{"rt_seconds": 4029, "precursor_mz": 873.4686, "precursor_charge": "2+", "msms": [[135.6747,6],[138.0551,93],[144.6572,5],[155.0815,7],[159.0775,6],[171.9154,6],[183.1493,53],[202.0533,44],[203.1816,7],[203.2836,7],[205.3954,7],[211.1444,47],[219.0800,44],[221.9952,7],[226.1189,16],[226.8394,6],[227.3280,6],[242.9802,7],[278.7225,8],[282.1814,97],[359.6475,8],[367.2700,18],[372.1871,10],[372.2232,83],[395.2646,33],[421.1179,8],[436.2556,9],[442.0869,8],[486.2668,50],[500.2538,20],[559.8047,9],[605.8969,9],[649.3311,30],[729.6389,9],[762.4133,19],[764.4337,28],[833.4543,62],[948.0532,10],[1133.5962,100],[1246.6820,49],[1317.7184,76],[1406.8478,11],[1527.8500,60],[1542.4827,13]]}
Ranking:
* AM(ox)PLAISNVALYNPQK - confident, 99%
Modifications: oxidation on M2
Elemental formula: C78H128N20O23S
Theoretical neutral mass: 1744.9182 Da
Precursor mass error: +2.6 ppm
Explained intensity: 74%
Backbone bonds with an ion: 9 of 15
Protein: Large ribosomal subunit protein uL24 (rplX, A0A2K8UDJ7)
Observed mass: 1744.923 Da
Order not shown by the fragments: A1-M2, P3-L4, S7-V9, P14-K16
Ion assignments:
1133.5962 → y10
282.1814 → PLA internal
372.2232 → y3
1317.7184 → y12
833.4543 → y7
1527.8500 → y14
183.1493 → PL-CO internal
486.2668 → y4
1246.6820 → y11
211.1444 → PL internal
219.0800 → b2
395.2646 → PLAI internal
649.3311 → y5
764.4337 → y14++
500.2538 → b5
762.4133 → y6
226.1189 → PQ internal
372.1871 → SNVA internal
436.2556 → b5-CH4SO
155.0815 → b2-CH4SO

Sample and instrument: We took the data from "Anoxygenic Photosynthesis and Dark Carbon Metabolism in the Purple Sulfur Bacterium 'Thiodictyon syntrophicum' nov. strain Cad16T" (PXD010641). The sample originates from Candidatus Thiodictyon syntrophicum str. Cad16. Conditions of this sample: strain: Cad16T; genome: GCA_002813775.1; material: cells from in situ dialysis bag culture; medium: autotrophic Pfennig's medium II; setting: Lake Cadagno chemocline, in situ. Proteolytic enzyme: trypsin. Peptides were fragmented with HCD and the spectra were recorded on Q Exactive.